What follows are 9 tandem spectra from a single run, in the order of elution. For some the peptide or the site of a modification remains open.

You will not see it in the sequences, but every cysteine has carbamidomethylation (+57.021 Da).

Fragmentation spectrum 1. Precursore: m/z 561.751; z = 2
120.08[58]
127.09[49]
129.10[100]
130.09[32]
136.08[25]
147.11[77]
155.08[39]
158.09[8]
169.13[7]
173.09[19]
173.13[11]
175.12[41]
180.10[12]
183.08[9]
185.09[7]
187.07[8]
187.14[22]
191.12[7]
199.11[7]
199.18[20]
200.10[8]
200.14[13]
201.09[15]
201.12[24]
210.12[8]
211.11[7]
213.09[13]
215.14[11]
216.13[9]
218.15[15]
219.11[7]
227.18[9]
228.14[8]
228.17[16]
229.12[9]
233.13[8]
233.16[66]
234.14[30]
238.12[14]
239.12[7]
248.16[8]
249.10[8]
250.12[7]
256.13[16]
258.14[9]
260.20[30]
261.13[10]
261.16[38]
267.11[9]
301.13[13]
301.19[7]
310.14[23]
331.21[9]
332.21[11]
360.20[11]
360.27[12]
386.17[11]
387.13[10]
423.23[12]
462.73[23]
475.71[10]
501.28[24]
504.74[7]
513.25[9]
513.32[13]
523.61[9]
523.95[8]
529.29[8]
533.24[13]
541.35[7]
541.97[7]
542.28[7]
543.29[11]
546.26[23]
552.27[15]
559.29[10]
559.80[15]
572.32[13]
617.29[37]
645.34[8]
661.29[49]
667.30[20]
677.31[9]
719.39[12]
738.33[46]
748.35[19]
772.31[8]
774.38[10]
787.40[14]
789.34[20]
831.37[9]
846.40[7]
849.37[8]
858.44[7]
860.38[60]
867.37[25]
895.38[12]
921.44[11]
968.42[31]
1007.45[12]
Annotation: 147.11: y1, 310.14: y2, 423.23: y3, 552.27: y4, 667.30: y5, 738.33: y6, 867.37: y7, 968.42: y8, 533.24: y9++, 155.08: b2, 256.13: b3, 129.10: y1-H2O, 130.09: y1-NH3, 849.37: y7-H2O, 475.71: y8-H2O++, 238.12: b3-H2O, 127.09: a2, 228.14: a3
Best candidate: GPTEADELM(diox)K (probable)
Mods: dioxidation on M9
Elemental formula: C45H75N11O20S
Protein match: Glucose-6-phosphate 1-dehydrogenase (G6PD, P11413)
Observed mass: 1121.487 Da

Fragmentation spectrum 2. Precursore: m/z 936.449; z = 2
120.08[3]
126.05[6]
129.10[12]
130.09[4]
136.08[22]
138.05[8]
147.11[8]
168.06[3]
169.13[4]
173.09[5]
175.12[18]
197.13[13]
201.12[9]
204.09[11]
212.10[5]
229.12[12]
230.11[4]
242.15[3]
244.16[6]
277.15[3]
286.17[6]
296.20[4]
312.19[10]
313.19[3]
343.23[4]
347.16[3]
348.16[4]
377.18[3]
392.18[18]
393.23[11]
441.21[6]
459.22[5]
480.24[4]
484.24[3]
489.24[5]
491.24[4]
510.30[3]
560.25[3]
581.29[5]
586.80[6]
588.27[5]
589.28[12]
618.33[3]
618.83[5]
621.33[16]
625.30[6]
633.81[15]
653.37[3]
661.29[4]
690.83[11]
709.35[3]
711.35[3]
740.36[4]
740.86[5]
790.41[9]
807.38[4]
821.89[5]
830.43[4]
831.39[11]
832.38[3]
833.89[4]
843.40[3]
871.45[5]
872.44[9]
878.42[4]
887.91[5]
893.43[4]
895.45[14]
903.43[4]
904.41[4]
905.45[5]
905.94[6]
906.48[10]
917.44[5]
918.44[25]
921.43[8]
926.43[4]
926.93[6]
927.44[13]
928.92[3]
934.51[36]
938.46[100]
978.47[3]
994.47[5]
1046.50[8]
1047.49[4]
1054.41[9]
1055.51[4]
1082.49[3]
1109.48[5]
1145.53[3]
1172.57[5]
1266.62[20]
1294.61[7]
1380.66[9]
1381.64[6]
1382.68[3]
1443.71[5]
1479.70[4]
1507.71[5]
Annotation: 175.12: y1, 489.24: y4, 790.41: y7, 1055.51: y9, 1266.62: y11, 633.81: y11++, 1380.66: y12, 690.83: y12++, 740.36: y13++, 821.89: y14++, 229.12: b2, 392.18: b3, 491.24: b4, 1382.68: b12, 625.30: y11-NH3++, 588.27: b5-NH3, 711.35: b13-H2O++, 201.12: a2, 926.93: precursor-H2O++, 927.44: precursor-NH3++, 377.18: int YVN, 136.08: immonium Y, 740.86: y13++ isotope
Best candidate: DLYVNPNHQTSLGQER isolated at M+1 (uncertain); else DLYVN(deam)PNHQTSLGQER (outside chance)
Protein match: Brefeldin A-inhibited guanine nucleotide-exchange protein 2 (ARFGEF2, Q9Y6D5)
Observed mass: 1870.883 Da (M+1 peak)

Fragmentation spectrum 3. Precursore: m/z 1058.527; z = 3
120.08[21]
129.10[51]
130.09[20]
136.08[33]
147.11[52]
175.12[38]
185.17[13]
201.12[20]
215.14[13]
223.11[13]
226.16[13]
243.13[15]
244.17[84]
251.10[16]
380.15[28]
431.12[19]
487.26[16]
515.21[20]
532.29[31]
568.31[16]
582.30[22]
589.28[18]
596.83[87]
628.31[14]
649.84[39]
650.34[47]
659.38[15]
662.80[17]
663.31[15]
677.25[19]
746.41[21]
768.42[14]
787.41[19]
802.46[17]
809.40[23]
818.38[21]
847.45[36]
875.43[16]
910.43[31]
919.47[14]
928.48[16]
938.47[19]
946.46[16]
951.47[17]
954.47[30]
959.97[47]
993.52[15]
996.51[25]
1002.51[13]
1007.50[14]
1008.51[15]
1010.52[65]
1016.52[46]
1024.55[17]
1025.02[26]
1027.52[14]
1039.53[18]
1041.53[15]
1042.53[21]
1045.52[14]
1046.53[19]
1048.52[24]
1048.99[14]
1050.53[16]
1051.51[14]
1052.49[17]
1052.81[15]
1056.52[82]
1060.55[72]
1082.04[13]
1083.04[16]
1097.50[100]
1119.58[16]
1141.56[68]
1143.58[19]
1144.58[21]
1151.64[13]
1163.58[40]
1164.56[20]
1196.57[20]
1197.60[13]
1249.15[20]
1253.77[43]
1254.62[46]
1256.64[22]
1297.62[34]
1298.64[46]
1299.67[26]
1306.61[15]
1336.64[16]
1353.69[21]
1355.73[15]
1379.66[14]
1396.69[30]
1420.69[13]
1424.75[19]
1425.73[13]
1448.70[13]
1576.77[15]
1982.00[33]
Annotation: 147.11: y1, 244.17: y2, 659.38: y7, 746.41: y8, 847.45: y9, 1010.52: y10, 1141.56: y11, 1254.62: y12, 1353.69: y13, 1424.75: y14, 677.25: b6, 1336.64: b12, 818.38: b15++, 910.43: b17++, 959.97: b18++, 1016.52: b19++, 1082.04: b20++, 1163.58: b21++, 129.10: y1-H2O, 130.09: y1-NH3, 226.16: y2-H2O, 1425.73: y27-NH3++, 951.47: b18-NH3++, 1007.50: b19-H2O++, 136.08: immonium Y
Best candidate: ASM(ox)ENQPHSKPLPSDIAVIMYTSGSTGLPK isolated at M+1 (probable)
Mods: oxidation on M3
Elemental formula: C137H222N36O46S2
Protein match: Fatty acid CoA ligase Acsl3 (ACSL3, O95573)
Observed mass: 3172.559 Da (M+1 peak)

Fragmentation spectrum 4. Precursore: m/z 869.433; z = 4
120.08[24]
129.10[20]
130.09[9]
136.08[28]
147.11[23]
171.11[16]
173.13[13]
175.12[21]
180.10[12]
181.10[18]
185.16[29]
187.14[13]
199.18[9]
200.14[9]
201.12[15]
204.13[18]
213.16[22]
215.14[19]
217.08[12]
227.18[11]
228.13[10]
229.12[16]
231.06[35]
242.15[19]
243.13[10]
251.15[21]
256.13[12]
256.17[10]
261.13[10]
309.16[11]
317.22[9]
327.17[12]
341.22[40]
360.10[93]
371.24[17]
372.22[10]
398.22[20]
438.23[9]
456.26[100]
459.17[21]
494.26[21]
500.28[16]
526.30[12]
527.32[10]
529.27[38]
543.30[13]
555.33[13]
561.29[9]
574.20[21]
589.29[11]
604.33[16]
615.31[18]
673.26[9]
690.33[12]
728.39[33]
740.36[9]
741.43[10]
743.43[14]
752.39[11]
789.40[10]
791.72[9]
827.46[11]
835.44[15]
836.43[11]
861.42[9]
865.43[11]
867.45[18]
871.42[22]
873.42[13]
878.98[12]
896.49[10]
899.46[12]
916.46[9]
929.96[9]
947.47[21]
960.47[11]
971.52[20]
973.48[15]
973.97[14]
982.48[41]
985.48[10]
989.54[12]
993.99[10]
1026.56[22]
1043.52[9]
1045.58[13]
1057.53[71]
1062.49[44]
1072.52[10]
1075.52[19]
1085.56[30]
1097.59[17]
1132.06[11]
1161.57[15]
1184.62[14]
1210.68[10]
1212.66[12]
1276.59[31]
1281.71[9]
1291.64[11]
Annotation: 175.12: y1, 371.24: y3, 500.28: y4, 615.31: y5, 728.39: y6, 827.46: y7, 971.52: y9, 1085.56: y10, 1184.62: y11, 243.13: b2, 982.48: b17++, 896.49: y8-H2O, 861.42: b7-H2O, 916.46: b16-H2O++, 973.48: b17-H2O++, 973.97: b17-NH3++, 1072.52: b19-H2O++, 215.14: a2, 120.08: immonium F
Best candidate: IEIHEQEAILHNFSSTNPTQVNGSVIDEPVR isolated at M+1 (uncertain); else IEIHEQEAILHNFSSTNPTQ(deam)VNGSVIDEPVR (outside chance); else IEIHEQEAILHN(deam)FSSTNPTQVNGSVIDEPVR (outside chance); else IEIHEQEAILHNFSSTN(deam)PTQVNGSVIDEPVR (outside chance)
Observed mass: 3473.703 Da (M+1 peak)

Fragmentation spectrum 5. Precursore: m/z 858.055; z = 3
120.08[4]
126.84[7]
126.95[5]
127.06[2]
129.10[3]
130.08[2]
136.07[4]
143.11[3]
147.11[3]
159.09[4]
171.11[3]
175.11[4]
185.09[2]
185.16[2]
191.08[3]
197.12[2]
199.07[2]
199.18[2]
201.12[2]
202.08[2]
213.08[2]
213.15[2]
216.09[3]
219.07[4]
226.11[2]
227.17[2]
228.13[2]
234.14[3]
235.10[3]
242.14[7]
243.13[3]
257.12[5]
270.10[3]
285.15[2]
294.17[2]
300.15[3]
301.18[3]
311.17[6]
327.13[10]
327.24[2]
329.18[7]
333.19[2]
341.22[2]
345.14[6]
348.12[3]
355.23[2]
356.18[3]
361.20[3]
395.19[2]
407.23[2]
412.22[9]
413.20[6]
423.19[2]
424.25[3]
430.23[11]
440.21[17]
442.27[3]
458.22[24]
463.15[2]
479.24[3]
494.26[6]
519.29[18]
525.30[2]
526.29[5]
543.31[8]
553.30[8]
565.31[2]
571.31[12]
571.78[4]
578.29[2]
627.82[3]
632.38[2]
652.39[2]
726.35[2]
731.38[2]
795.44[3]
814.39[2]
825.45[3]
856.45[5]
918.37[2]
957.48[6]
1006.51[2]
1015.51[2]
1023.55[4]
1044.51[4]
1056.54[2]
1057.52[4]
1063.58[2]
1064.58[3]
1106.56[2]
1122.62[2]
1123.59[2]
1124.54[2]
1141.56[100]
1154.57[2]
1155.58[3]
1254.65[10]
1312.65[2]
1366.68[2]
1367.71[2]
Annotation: none
Best candidate: none found
Observed mass: 2571.143 Da

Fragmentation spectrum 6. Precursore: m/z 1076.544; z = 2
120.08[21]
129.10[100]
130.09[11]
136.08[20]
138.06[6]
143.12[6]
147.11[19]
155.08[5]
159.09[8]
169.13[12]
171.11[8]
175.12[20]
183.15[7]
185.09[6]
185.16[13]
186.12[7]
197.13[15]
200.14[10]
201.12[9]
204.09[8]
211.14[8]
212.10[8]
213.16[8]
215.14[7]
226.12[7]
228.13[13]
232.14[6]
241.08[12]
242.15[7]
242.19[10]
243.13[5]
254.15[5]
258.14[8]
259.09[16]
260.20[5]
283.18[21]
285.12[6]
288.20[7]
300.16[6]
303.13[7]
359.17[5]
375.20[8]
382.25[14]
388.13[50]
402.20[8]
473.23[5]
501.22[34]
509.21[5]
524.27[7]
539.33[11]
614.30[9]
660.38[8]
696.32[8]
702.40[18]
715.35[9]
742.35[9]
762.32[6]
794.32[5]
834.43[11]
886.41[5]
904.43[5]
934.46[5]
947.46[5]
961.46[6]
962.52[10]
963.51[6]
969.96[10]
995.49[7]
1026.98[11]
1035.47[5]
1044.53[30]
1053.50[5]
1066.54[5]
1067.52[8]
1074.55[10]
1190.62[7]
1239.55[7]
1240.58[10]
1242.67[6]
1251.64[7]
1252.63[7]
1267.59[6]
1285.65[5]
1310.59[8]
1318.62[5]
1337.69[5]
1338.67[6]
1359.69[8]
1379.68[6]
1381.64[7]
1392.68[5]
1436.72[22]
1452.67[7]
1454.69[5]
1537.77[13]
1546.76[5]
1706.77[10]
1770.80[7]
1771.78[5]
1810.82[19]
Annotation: 147.11: y1, 524.27: y4, 696.32: y6, 1239.55: y10, 1310.59: y11, 1452.67: y13, 1810.82: y16, 969.96: y17++, 213.16: b2, 129.10: y1-H2O, 130.09: y1-NH3, 258.14: y2-H2O, 961.46: y17-NH3++, 1338.67: b12-H2O, 185.16: a2, 1067.52: precursor-NH3++, 120.08: immonium F, 159.09: immonium W
Best candidate: VLKPNFAAAWEEVGDTFEK isolated at M+1 (secure)
Mods: none
Elemental formula: C100H147N23O30
Protein match: Coatomer subunit gamma-2 (COPG2, Q9UBF2)
Observed mass: 2151.073 Da (M+1 peak)

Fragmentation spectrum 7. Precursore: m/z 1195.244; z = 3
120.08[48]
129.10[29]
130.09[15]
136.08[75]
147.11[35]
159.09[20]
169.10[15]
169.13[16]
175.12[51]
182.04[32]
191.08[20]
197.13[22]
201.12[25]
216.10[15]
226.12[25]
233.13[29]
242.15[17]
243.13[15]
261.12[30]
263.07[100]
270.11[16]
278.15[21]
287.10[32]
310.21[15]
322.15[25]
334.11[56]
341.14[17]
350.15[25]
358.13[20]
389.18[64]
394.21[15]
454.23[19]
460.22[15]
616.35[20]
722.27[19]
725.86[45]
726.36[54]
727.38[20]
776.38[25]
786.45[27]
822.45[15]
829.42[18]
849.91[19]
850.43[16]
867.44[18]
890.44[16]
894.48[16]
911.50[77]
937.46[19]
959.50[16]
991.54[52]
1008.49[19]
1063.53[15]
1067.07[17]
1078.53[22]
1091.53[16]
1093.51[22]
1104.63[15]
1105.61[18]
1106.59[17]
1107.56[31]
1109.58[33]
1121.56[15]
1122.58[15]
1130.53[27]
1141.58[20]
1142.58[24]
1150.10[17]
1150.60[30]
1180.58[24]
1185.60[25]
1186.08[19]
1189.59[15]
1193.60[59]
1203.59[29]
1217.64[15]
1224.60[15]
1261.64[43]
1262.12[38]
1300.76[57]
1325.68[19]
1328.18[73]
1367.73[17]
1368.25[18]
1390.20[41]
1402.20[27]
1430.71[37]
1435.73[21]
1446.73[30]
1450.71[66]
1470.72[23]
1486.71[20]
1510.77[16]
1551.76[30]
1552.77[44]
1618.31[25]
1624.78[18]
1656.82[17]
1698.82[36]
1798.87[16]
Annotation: 175.12: y1, 616.35: y5, 786.45: y7, 1109.58: y9, 1224.60: y10, 1450.71: y12, 725.86: y12++, 1551.76: y13, 776.38: y13++, 1698.82: y14, 849.91: y14++, 1130.53: y19++, 1402.20: y24++, 1430.71: y25++, 1624.78: y28++, 263.07: b2, 334.11: b3, 722.27: b6, 890.44: y15-H2O++, 270.11: b3-CH4SO, 226.12: int GPA, 389.18: int PYQ, 120.08: immonium F, 136.08: immonium Y, 159.09: immonium W, 726.36: y12++ isotope, 1552.77: y13 isotope
Best candidate: DM(ox)APYQGPALYVYNNAVFTPEDWHGIQEIAR isolated at M+2 (probable)
Mods: oxidation on M2
Elemental formula: C163H233N41O49S
Protein match: Sacsin (SACS, Q9NZJ4)
Observed mass: 3582.710 Da (M+2 peak)

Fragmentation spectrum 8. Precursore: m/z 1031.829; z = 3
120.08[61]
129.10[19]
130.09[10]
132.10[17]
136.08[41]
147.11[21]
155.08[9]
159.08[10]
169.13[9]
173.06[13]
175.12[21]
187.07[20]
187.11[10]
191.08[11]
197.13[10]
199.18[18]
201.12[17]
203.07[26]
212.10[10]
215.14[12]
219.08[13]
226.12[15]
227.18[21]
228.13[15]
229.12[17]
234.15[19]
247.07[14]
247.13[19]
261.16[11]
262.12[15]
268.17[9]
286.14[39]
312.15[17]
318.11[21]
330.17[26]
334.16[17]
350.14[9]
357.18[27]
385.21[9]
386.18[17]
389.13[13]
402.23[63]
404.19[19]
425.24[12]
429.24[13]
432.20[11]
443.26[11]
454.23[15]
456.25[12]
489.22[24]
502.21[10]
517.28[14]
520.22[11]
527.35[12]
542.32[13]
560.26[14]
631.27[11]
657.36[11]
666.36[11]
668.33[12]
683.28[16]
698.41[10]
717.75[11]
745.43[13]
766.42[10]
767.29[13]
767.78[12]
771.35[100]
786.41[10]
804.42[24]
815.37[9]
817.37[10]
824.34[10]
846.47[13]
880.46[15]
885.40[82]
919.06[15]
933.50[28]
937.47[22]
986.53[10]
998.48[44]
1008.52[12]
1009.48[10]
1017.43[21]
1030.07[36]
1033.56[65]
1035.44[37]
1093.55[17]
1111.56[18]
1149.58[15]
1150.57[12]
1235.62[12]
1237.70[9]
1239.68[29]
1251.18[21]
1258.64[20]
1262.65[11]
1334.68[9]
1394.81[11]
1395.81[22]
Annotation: 175.12: y1, 432.20: y3, 489.22: y4, 560.26: y5, 771.35: y7, 386.18: y7++, 885.40: y8, 998.48: y9, 1111.56: y10, 1258.64: y11, 229.12: b2, 330.17: b3, 443.26: b4, 542.32: b5, 804.42: b7, 312.15: b3-H2O, 425.24: b4-H2O, 786.41: b7-H2O, 201.12: a2, 226.12: int AGP, 429.24: int DTLV, 120.08: immonium F
Best candidate: LDTLVDFPINDLDM(ox)SEFLINPNAGPCR isolated at M+1 (favoured); else LDTLVDFPIN(deam)DLDM(ox)SEFLINPNAGPCR (outside chance)
Protein match: Ubiquitin carboxyl-terminal hydrolase 15 (USP15, Q9Y4E8)
Observed mass: 3092.465 Da (M+1 peak)

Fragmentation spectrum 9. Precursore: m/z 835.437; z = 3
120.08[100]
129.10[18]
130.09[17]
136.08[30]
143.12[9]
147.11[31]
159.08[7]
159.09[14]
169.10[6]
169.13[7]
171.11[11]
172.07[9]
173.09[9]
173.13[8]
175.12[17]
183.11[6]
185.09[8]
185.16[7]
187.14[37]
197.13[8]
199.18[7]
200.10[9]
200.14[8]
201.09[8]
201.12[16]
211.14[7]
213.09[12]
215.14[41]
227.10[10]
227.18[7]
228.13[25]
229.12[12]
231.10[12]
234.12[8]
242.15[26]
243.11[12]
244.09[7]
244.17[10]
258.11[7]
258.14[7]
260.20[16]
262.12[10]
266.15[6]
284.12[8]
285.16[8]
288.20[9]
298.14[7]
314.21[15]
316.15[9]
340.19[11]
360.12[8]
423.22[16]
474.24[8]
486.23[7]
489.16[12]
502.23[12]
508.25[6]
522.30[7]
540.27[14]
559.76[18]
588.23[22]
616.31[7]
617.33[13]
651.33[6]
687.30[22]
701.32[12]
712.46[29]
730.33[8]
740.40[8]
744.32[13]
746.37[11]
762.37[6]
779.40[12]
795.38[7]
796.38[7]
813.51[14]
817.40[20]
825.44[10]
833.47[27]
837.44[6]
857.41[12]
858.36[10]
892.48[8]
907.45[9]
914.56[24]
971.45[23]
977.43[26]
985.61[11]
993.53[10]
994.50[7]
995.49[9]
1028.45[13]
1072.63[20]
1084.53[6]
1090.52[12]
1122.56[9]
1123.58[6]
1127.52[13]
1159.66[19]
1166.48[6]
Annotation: 147.11: y1, 260.20: y2, 187.14: y3++, 712.46: y6, 813.51: y7, 914.56: y8, 985.61: y9, 1072.63: y10, 1159.66: y11, 228.13: b2, 971.45: b9, 1084.53: b10, 129.10: y1-H2O, 130.09: y1-NH3, 907.45: b9-CH4SO, 200.14: a2, 285.16: int GLN, 340.19: int PEL, 687.30: int PDM(ox)EVV, 120.08: immonium F
Best candidate: (carb)-ALPDM(ox)EVVGLNFSSATTPELLLK (probable)
Mods: carbamylation on the N-terminus and oxidation on M5
Elemental formula: C111H182N26O37S
Protein match: Cytoplasmic dynein 1 heavy chain 1 (DYNC1H1, Q14204)
Observed mass: 2503.289 Da

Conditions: Sampled organism(s): Homo sapiens. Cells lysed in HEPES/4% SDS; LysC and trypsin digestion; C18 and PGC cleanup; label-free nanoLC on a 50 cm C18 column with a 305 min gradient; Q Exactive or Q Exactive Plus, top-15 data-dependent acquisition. Recorded for this sample: strain: SUM159; material: cancer cells; resistance: MZ1-resistant; extract: total proteome. Proteolytic enzyme: trypsin. Which fragmentation method? HCD.